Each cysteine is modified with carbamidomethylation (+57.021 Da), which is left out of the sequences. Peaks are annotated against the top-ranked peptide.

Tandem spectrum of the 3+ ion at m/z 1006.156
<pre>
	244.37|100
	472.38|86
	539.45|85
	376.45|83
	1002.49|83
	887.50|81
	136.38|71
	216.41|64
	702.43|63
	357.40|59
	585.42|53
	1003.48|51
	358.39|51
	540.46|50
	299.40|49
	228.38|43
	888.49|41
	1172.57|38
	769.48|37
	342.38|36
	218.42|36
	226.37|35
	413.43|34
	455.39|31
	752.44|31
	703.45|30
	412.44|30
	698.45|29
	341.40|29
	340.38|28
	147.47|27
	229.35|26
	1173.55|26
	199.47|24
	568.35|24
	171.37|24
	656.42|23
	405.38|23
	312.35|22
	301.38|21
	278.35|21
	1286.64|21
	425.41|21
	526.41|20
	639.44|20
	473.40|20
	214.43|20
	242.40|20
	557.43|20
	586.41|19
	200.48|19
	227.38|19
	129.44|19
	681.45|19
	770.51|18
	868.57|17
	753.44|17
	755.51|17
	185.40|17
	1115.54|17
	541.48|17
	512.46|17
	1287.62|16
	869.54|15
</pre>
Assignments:
y1: 147.47
y2: 218.42
y4: 376.45
y5: 539.45
y6: 702.43
y8: 887.50
y9: 1002.49
y10: 1115.54
y11: 1172.57
y12: 1286.64
b2: 244.37
b3: 357.40
b4: 472.38
b5: 585.42
b6: 698.45
b7: 769.48
b8: 868.57
y3-H2O: 301.38
b3-NH3: 340.38
b5-NH3: 568.35
b6-NH3: 681.45
a2: 216.41
a5: 557.43
imm. Y: 136.38
b4 M+1: 473.40
b5 M+1: 586.41
y6 M+1: 703.45
b7 M+1: 770.51
y8 M+1: 888.49
y9 M+1: 1003.48
y11 M+1: 1173.55
y12 M+1: 1287.62
Best candidate: NELDLLAVQLYNTGGENGLDGQYYGTAK
Posterior probability: 99%
Modifications: none
Formula: C132H202N34O47
Calculated mass: 3015.4462 Da
Share of listed intensity explained: 62%
Stretches of unproven order: N1-E2, Q9-E16, G21-Q22, G25-T26

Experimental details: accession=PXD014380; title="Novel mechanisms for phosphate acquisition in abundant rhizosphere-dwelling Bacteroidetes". This one is from Flavobacterium sp. 316. Sample details: strain: DSM2064 (UW101); treatment: phosphate replete; dose: 1.4 mM KH2PO4; medium: Minimal A medium with glucose. The protease here was trypsin. The measurements were made on Orbitrap Fusion ETD. Expect fragment mass errors of up to 0.5 m/z.